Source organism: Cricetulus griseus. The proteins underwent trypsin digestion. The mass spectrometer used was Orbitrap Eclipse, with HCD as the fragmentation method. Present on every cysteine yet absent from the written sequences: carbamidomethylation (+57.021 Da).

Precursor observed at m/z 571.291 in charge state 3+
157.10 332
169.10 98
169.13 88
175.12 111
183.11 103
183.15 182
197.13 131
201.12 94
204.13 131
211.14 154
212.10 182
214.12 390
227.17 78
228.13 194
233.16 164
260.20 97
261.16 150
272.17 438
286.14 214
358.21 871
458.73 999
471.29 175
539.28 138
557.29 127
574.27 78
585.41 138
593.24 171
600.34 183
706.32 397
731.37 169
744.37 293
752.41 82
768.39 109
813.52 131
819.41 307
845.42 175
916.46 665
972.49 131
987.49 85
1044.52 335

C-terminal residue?
The residue is lysine (K).

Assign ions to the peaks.
204.13 (y2), 261.16 (y3), 358.21 (y4), 471.29 (y5), 600.34 (y6), 731.37 (y7), 845.42 (y8), 214.12 (b2), 557.29 (b5), 768.39 (b7), 539.28 (b5-H2O), 212.10 (PGG internal)

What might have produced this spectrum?
VNIETPNVNMEIPGGK [0.99]

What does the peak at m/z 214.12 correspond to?
The peak at m/z 214.12 is b2: the first 2 residues (VN), charge 1+.

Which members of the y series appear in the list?
y2, y3, y4, y5, y6, y7 and y8.